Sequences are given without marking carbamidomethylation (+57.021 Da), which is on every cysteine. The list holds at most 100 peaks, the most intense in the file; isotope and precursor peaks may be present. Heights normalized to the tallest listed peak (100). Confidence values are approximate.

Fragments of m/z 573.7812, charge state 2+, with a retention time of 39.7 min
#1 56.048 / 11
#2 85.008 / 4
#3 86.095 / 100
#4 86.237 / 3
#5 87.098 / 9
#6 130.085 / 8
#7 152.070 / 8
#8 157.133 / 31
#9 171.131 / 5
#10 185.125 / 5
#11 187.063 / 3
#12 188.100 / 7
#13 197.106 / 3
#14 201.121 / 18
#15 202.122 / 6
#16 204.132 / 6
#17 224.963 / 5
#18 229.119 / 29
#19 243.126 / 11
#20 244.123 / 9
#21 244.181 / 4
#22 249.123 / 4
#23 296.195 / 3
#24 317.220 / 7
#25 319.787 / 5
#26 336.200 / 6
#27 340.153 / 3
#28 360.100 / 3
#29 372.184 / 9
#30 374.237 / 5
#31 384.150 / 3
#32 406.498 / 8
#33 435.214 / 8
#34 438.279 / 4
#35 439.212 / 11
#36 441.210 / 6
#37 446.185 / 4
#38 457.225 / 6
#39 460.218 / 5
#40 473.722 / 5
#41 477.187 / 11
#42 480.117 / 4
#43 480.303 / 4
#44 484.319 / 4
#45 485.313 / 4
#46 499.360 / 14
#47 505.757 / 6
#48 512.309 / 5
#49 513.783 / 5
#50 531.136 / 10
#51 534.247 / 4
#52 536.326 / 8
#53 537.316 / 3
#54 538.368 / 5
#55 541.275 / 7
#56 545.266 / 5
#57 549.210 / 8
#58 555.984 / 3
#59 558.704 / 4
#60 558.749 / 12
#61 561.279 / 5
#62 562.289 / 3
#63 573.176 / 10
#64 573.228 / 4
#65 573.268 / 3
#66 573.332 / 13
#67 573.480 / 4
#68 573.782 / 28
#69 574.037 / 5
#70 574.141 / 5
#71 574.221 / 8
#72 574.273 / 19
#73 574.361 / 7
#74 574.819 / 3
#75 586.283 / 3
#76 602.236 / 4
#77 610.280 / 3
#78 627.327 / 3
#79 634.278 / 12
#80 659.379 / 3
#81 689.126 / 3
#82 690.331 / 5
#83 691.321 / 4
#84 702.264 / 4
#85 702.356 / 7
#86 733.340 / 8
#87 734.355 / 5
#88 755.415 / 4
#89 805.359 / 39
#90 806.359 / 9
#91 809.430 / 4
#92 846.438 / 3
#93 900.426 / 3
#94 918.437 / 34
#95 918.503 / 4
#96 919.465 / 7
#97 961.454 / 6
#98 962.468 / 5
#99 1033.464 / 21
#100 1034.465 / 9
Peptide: IDIDEEDLGK [near certain, 99%]
Modified residues: none
Monoisotopic mass: 1145.5452 Da
Intensity explained: 42%
Cleavages seen: 7 of 9
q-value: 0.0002
Measured neutral mass: 1145.548 Da
Explained peaks:
- y2, 204.132
- y3, 317.220
- y5, 561.279
- y6, 690.331
- y7, 805.359
- y8, 918.437
- y9, 1033.464
- b2, 229.119
- b4, 457.225
- b5, 586.283
- y1-NH3, 130.085
- y8-H2O, 900.426
- b4-H2O, 439.212
- a2, 201.121
- precursor(2+), 573.782
- immonium L/I, 86.095
- immonium L/I iso1, 87.098
- a2 iso1, 202.122
- y7 iso1, 806.359
- y9 iso1, 1034.465

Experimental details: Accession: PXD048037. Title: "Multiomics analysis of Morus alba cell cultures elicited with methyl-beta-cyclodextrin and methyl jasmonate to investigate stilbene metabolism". The sample under study is from Morus alba. Conditions of this sample: material: suspension culture cells; extract: total protein, phenol extraction, tryptic digest; time: 72 h. The digestion used trypsin. MS/MS on 6550 iFunnel Q-TOF LC/MS, fragmentation by CID.